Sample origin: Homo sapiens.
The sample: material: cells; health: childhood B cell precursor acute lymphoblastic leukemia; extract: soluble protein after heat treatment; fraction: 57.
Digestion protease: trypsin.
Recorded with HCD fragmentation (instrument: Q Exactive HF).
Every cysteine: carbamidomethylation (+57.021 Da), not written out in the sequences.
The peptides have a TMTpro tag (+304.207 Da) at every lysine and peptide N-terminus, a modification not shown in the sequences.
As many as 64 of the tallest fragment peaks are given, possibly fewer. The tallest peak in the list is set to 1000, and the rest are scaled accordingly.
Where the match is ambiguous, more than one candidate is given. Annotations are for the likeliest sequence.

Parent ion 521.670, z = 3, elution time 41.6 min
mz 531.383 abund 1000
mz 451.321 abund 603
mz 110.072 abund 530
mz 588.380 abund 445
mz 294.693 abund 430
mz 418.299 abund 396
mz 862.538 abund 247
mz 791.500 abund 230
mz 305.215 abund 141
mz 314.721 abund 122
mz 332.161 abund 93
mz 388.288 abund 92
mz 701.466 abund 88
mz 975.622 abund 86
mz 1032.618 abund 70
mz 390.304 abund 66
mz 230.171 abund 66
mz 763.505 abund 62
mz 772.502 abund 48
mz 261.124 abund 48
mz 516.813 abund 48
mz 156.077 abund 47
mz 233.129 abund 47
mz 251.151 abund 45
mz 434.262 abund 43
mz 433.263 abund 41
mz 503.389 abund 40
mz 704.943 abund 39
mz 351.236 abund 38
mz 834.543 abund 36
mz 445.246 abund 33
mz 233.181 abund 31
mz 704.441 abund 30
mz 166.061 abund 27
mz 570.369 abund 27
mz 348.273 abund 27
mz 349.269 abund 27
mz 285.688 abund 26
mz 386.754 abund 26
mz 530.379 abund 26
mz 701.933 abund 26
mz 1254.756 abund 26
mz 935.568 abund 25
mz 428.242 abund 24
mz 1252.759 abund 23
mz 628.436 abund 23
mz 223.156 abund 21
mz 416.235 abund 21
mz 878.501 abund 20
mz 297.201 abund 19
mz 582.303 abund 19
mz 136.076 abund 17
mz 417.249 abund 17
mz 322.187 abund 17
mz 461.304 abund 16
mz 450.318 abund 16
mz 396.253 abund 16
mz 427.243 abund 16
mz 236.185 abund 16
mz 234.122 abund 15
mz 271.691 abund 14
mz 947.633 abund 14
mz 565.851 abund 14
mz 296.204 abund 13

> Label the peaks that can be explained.
451.32 is y1 +K, 588.38 is y2 +H, 294.69 is y2 2+, 701.47 is y3 +L, 351.24 is y3 2+, 772.50 is y4 +A, 386.75 is y4 2+, 935.57 is y5 +Y, 1032.62 is y6 +P, 516.81 is y6 2+, 418.30 is b1 +L, 531.38 is b2 +L, 628.44 is b3 +P, 791.50 is b4 +Y, 862.54 is b5 +A, 975.62 is b6 +L, 570.37 is y2-H2O, 390.30 is a1, 503.39 is a2, 763.51 is a4, 834.54 is a5, 947.63 is a6, 223.16 is LH-CO internal, 233.13 is PY-CO internal, 251.15 is LH internal, 261.12 is PY internal, 322.19 is ALH internal, 332.16 is PYA internal, 445.25 is LPYA internal, 582.30 is PYALH internal, 110.07 is Imm-H, 136.08 is Imm-Y, 305.22 is cleaved tag

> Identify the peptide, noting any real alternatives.
1. LLPYALHK, secure, 99%